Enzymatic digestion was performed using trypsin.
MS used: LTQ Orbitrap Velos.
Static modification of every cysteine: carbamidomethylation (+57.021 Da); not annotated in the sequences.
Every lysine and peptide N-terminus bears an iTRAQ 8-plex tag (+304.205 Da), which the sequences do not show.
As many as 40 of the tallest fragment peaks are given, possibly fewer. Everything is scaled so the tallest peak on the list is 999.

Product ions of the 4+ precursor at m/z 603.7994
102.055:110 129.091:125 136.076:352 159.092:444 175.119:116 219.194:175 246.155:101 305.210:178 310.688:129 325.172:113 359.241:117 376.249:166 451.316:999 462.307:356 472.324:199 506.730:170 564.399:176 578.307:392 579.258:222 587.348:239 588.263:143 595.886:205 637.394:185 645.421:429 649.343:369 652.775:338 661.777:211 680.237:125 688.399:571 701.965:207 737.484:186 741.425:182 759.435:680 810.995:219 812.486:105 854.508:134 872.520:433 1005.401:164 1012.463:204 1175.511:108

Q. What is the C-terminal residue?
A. Arginine, i.e. R.

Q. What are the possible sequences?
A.
  ASDAM[Oxidation]TDYM[Oxidation]FALATDLLAR (prob. 0.99)

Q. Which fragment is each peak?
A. 175.119 y1; 246.155 y2; 359.241 y3; 472.324 y4; 587.348 y5; 688.399 y6; 759.435 y7; 872.520 y8; 376.249 b1; 578.307 b3; 649.343 b4; 1012.463 b7; 1175.511 b8; 741.425 y7-H2O; 854.508 y8-H2O; 136.076 immonium Y; 305.210 tag ion